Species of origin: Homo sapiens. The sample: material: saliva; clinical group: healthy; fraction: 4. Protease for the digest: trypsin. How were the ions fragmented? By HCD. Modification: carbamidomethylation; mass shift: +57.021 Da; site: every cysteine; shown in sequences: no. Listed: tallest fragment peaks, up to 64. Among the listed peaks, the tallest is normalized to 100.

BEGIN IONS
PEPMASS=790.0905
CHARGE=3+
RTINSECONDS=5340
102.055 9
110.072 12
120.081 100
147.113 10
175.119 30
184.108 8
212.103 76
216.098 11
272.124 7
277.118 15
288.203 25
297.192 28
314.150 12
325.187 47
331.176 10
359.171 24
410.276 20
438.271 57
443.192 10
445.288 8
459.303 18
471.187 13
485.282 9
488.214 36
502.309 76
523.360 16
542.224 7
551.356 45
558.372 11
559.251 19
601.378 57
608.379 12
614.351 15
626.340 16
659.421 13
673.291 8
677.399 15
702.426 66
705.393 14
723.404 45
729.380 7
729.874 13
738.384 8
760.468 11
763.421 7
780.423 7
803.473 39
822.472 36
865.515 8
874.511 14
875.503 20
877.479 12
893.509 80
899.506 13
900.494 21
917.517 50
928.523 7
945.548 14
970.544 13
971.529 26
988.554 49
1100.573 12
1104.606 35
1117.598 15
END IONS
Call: PGGLLLGDVAPNFEANTTVGR[Deamidated]IR [near certain, 99%]
Elemental formula: C104H170N30O33
Precursor mass error: -2.1 ppm
Matched intensity: 85%
Source protein: Peroxiredoxin-6 (PRDX6, P30041)
Residues: 2-24
Protein's organism: Homo sapiens
Measured neutral mass: 2367.250 Da
What each peak is: imm F 120.081, b10 893.509, y4 502.309, b3 212.103, y6 702.426, y5 601.378, b5 438.271, y8 917.517, y9 988.554, b4 325.187, b8 723.404, b6 551.356, y7 803.473, b9 822.472, internal PNFE 488.214, b12 1104.606, y1 175.119, a4 297.192, y9-NH3 971.529, y2 288.203, internal PNF 359.171, y8-NH3 900.494, a5 410.276, b10-H2O 875.503, internal PNFEA 559.251, a6 523.360, internal FE 277.118, y10 1117.598, b8-H2O 705.393, y13-NH3++ 729.874, y9-H2O 970.544, y8-H2O 899.506, y10-NH3 1100.573, b7 608.379, internal NT 216.098, imm E 102.055, y4-NH3 485.282, y3 445.288, a3 184.108, y13++ 738.384, a10 865.515, internal PNFEAN 673.291, y13-H2O++ 729.380, internal GDV 272.124